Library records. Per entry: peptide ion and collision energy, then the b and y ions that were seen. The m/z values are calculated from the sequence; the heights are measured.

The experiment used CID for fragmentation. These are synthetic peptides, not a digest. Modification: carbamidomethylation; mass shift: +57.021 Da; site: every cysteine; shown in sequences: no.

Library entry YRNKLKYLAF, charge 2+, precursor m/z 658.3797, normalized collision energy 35
m/z 237.123, RelativeIntensity 12, ion y2
m/z 320.172, RelativeIntensity 23, ion b2
m/z 321.186, RelativeIntensity 10, ion y5^2
m/z 338.200, RelativeIntensity 10, ion b5^2
m/z 350.207, RelativeIntensity 5, ion y3
m/z 402.248, RelativeIntensity 48, ion b6^2
m/z 434.215, RelativeIntensity 18, ion b3
m/z 483.780, RelativeIntensity 41, ion b7^2
m/z 513.271, RelativeIntensity 23, ion y4
m/z 540.322, RelativeIntensity 433, ion b8^2
m/z 562.310, RelativeIntensity 116, ion b4
m/z 575.840, RelativeIntensity 999, ion b9^2
m/z 641.366, RelativeIntensity 157, ion y5
m/z 675.394, RelativeIntensity 43, ion b5
m/z 754.450, RelativeIntensity 11, ion y6
m/z 803.489, RelativeIntensity 138, ion b6
m/z 882.545, RelativeIntensity 4, ion y7
m/z 966.552, RelativeIntensity 49, ion b7
m/z 996.588, RelativeIntensity 10, ion y8
m/z 1079.636, RelativeIntensity 16, ion b8
m/z 1150.673, RelativeIntensity 8, ion b9
m/z 1152.689, RelativeIntensity 2, ion y9

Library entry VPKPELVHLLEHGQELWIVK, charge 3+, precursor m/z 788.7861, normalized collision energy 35
m/z 246.181, RelativeIntensity 147, ion y2
m/z 273.176, RelativeIntensity 5, ion y4^2
m/z 276.163, RelativeIntensity 14, ion b5^2
m/z 325.223, RelativeIntensity 271, ion b3
m/z 359.265, RelativeIntensity 114, ion y3
m/z 382.239, RelativeIntensity 9, ion b7^2
m/z 394.239, RelativeIntensity 26, ion y6^2
m/z 422.276, RelativeIntensity 38, ion b4
m/z 450.769, RelativeIntensity 55, ion b8^2
m/z 458.269, RelativeIntensity 29, ion y7^2
m/z 507.311, RelativeIntensity 156, ion b9^2
m/z 545.345, RelativeIntensity 201, ion y4
m/z 551.319, RelativeIntensity 73, ion b5
m/z 555.309, RelativeIntensity 401, ion y9^2
m/z 563.853, RelativeIntensity 215, ion b10^2
m/z 619.830, RelativeIntensity 61, ion y10^2
m/z 628.374, RelativeIntensity 274, ion b11^2
m/z 658.429, RelativeIntensity 263, ion y5
m/z 664.403, RelativeIntensity 109, ion b6
m/z 676.372, RelativeIntensity 294, ion y11^2
m/z 696.904, RelativeIntensity 205, ion b12^2
m/z 725.414, RelativeIntensity 324, ion b13^2
m/z 732.914, RelativeIntensity 377, ion y12^2
m/z 763.471, RelativeIntensity 149, ion b7
m/z 789.444, RelativeIntensity 5, ion b14^2
m/z 801.444, RelativeIntensity 281, ion y13^2
m/z 850.978, RelativeIntensity 223, ion y14^2
m/z 853.965, RelativeIntensity 275, ion b15^2
m/z 900.530, RelativeIntensity 135, ion b8
m/z 910.507, RelativeIntensity 286, ion b16^2
m/z 915.530, RelativeIntensity 120, ion y7
m/z 972.551, RelativeIntensity 842, ion y8
m/z 1013.614, RelativeIntensity 117, ion b9
m/z 1060.089, RelativeIntensity 601, ion b18^2
m/z 1109.610, RelativeIntensity 999, ion y9
m/z 1109.623, RelativeIntensity 999, ion b19^2
m/z 1126.698, RelativeIntensity 76, ion b10
m/z 1133.141, RelativeIntensity 109, ion y19^2
m/z 1238.653, RelativeIntensity 156, ion y10
m/z 1255.741, RelativeIntensity 141, ion b11
m/z 1351.737, RelativeIntensity 92, ion y11
m/z 1392.800, RelativeIntensity 6, ion b12
m/z 1449.821, RelativeIntensity 18, ion b13
m/z 1464.821, RelativeIntensity 31, ion y12
m/z 1577.880, RelativeIntensity 3, ion b14
m/z 1601.880, RelativeIntensity 22, ion y13

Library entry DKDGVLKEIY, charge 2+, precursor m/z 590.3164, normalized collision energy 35
m/z 182.081, RelativeIntensity 103, ion y1
m/z 244.129, RelativeIntensity 91, ion b2
m/z 258.127, RelativeIntensity 8, ion b5^2
m/z 295.165, RelativeIntensity 90, ion y2
m/z 359.156, RelativeIntensity 142, ion b3
m/z 378.716, RelativeIntensity 11, ion b7^2
m/z 411.242, RelativeIntensity 11, ion y7^2
m/z 416.178, RelativeIntensity 21, ion b4
m/z 424.208, RelativeIntensity 19, ion y3
m/z 443.237, RelativeIntensity 171, ion b8^2
m/z 468.755, RelativeIntensity 16, ion y8^2
m/z 499.779, RelativeIntensity 999, ion b9^2
m/z 515.246, RelativeIntensity 220, ion b5
m/z 532.803, RelativeIntensity 487, ion y9^2
m/z 552.303, RelativeIntensity 165, ion y4
m/z 628.330, RelativeIntensity 265, ion b6
m/z 665.387, RelativeIntensity 291, ion y5
m/z 756.425, RelativeIntensity 212, ion b7
m/z 764.455, RelativeIntensity 29, ion y6
m/z 821.477, RelativeIntensity 209, ion y7
m/z 885.468, RelativeIntensity 158, ion b8
m/z 936.504, RelativeIntensity 283, ion y8
m/z 998.552, RelativeIntensity 294, ion b9

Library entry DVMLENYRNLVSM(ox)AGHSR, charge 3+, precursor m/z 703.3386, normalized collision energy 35
m/z 215.103, RelativeIntensity 47, ion b2
m/z 228.619, RelativeIntensity 7, ion y4^2
m/z 262.151, RelativeIntensity 27, ion y2
m/z 264.138, RelativeIntensity 8, ion y5^2
m/z 337.656, RelativeIntensity 17, ion y6^2
m/z 346.143, RelativeIntensity 127, ion b3
m/z 381.172, RelativeIntensity 82, ion y7^2
m/z 399.210, RelativeIntensity 67, ion y3
m/z 430.706, RelativeIntensity 22, ion y8^2
m/z 456.231, RelativeIntensity 193, ion y4
m/z 459.227, RelativeIntensity 61, ion b4
m/z 487.248, RelativeIntensity 22, ion y9^2
m/z 527.268, RelativeIntensity 199, ion y5
m/z 544.269, RelativeIntensity 26, ion y10^2
m/z 568.264, RelativeIntensity 130, ion b9^2
m/z 588.270, RelativeIntensity 156, ion b5
m/z 622.320, RelativeIntensity 37, ion y11^2
m/z 624.806, RelativeIntensity 308, ion b10^2
m/z 674.304, RelativeIntensity 181, ion y6
m/z 674.340, RelativeIntensity 181, ion b11^2
m/z 717.856, RelativeIntensity 49, ion b12^2
m/z 761.336, RelativeIntensity 850, ion y7
m/z 791.374, RelativeIntensity 26, ion b13^2
m/z 825.394, RelativeIntensity 639, ion y14^2
m/z 826.892, RelativeIntensity 58, ion b14^2
m/z 855.403, RelativeIntensity 18, ion b15^2
m/z 860.404, RelativeIntensity 213, ion y8
m/z 865.376, RelativeIntensity 31, ion b7
m/z 881.936, RelativeIntensity 775, ion y15^2
m/z 923.932, RelativeIntensity 107, ion b16^2
m/z 947.457, RelativeIntensity 999, ion y16^2
m/z 967.448, RelativeIntensity 90, ion b17^2
m/z 973.488, RelativeIntensity 35, ion y9
m/z 996.991, RelativeIntensity 16, ion y17^2
m/z 1021.477, RelativeIntensity 21, ion b8
m/z 1087.531, RelativeIntensity 8, ion y10
m/z 1135.520, RelativeIntensity 77, ion b9
m/z 1243.632, RelativeIntensity 4, ion y11
m/z 1248.604, RelativeIntensity 82, ion b10
m/z 1347.673, RelativeIntensity 62, ion b11
m/z 1434.705, RelativeIntensity 4, ion b12
m/z 1581.740, RelativeIntensity 3, ion b13
m/z 1709.799, RelativeIntensity 3, ion b15